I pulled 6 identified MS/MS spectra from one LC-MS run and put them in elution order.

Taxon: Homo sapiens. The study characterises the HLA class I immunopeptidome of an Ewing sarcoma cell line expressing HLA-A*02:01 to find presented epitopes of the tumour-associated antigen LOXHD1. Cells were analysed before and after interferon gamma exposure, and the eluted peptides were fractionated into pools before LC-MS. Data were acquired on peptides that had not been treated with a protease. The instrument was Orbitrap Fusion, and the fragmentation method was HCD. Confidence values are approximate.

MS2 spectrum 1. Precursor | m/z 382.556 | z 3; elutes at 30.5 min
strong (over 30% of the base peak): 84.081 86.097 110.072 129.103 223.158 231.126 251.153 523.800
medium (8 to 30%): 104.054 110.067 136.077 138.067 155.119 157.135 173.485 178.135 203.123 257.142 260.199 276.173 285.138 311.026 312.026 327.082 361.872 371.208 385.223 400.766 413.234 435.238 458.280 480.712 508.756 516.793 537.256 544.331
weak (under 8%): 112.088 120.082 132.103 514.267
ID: VMDKKHFKL 0.99
Molecular formula: C53H88N14O12S
Order taken from the database: H6-F7
Identified fragments: 110.072 is imm(H), 86.097 is imm(L/I), 84.081 is imm(K-NH3), 523.800 is y8^2, 458.280 is y7^2, 104.054 is imm(M), 203.123 is a2, 400.766 is y6^2, 260.199 is y2, 413.234 is internal KHF, 544.331 is y4, 120.082 is imm(F), 132.103 is y1

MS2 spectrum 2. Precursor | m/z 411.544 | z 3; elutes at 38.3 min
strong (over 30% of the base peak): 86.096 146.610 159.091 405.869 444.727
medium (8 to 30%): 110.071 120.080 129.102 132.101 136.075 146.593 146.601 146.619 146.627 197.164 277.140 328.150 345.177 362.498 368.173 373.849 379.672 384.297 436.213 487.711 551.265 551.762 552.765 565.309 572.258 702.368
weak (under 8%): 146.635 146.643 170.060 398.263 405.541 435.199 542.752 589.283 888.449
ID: KTDWHRYNL 0.99
Molecular formula: C56H81N17O15
Order taken from the database: T2-D3, R6-N8
Identified fragments: 405.869 is parent-NH3^3, 444.727 is y6^2, 159.091 is imm(W), 86.096 is imm(L/I), 552.765 is y8^2, 110.071 is imm(H), 565.309 is y4, 702.368 is y5, 136.075 is imm(Y), 345.177 is b3, 328.150 is b3-NH3, 551.762 is b8^2+i, 436.213 is y6-NH3^2, 132.101 is y1, 551.265 is b8^2, 542.752 is b8-NH3^2, 405.541 is parent-H2O^3, 888.449 is y6

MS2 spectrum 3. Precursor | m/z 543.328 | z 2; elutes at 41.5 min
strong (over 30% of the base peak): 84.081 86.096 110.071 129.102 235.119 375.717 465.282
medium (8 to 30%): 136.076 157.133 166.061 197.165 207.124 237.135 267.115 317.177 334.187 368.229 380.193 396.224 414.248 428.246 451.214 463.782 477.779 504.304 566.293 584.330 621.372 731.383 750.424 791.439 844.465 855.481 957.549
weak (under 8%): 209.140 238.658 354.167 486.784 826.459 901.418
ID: KLIEHPHVL 0.99
Molecular formula: C51H84N14O12
Order taken from the database: E4-H5
Identified fragments: 84.081 is imm(K-NH3), 110.071 is imm(H), 465.282 is y4, 86.096 is imm(L/I), 844.465 is y7, 428.246 is b7^2, 621.372 is b5, 477.779 is b8^2, 957.549 is y8, 368.229 is y3, 334.187 is internal PHV, 855.481 is b7, 380.193 is internal IEH, 731.383 is y6, 826.459 is y7-H2O

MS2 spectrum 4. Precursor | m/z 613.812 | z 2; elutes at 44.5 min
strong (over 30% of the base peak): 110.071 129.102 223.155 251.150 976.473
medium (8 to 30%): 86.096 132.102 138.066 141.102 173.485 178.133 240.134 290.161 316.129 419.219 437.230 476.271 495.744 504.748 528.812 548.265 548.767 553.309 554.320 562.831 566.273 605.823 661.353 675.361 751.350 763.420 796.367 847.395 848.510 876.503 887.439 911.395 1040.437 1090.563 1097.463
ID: HLWEGQKESL 0.99
Molecular formula: C55H83N15O17
Order taken from the database: H1-L2, G5-Q6, K7-E8
Identified fragments: 110.071 is imm(H), 251.150 is b2, 223.155 is a2, 976.473 is y8, 86.096 is imm(L/I), 751.350 is b6, 504.748 is b8^2, 132.102 is y1, 566.273 is b4, 476.271 is y4, 548.767 is b9^2+i, 495.744 is b8-H2O^2, 419.219 is b3-H2O, 661.353 is y6, 437.230 is b3, 548.265 is b9^2, 316.129 is internal WE

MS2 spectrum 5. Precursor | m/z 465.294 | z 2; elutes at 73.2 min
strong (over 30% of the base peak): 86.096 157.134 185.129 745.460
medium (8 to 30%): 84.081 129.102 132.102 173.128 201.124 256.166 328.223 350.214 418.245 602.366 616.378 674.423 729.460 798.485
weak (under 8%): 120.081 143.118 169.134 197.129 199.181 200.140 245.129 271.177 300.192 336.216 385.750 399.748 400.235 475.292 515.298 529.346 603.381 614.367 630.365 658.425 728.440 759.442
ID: ALAAKFPVL 0.99
Molecular formula: C46H76N10O10
Order taken from the database: A1-L2
Identified fragments: 86.096 is imm(L/I), 157.134 is a2, 745.460 is y7, 185.129 is b2, 132.102 is y1, 418.245 is internal AAKF, 798.485 is b8, 84.081 is imm(K-NH3), 350.214 is b7^2, 256.166 is b3, 602.366 is b6, 674.423 is y6, 328.223 is y3, 169.134 is internal PV-CO, 197.129 is internal PV, 120.081 is imm(F), 475.292 is y4, 271.177 is internal AAK, 603.381 is y5, 399.748 is b8^2, 728.440 is y7-NH3, 200.140 is internal AK, 245.129 is internal FP

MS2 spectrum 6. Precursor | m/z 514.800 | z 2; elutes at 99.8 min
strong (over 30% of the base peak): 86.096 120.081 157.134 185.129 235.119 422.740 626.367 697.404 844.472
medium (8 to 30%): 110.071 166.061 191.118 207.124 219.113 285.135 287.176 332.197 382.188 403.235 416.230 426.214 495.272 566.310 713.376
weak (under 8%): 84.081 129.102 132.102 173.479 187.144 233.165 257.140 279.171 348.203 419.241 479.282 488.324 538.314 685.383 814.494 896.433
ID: ALFALPHFI 0.99
Molecular formula: C53H77N11O10
Order taken from the database: L5-P6
Identified fragments: 120.081 is imm(F), 157.134 is a2, 844.472 is y7, 86.096 is imm(L/I), 235.119 is internal PH, 185.129 is b2, 422.740 is y7^2, 697.404 is y6, 626.367 is y5, 332.197 is b3, 416.230 is y3, 110.071 is imm(H), 403.235 is b4, 219.113 is internal FA, 207.124 is internal PH-CO, 191.118 is internal FA-CO, 285.135 is internal HF, 382.188 is internal PHF, 495.272 is y4-H2O, 257.140 is internal HF-CO, 132.102 is y1, 279.171 is y2, 419.241 is internal ALPH, 479.282 is y8^2, 348.203 is internal LPH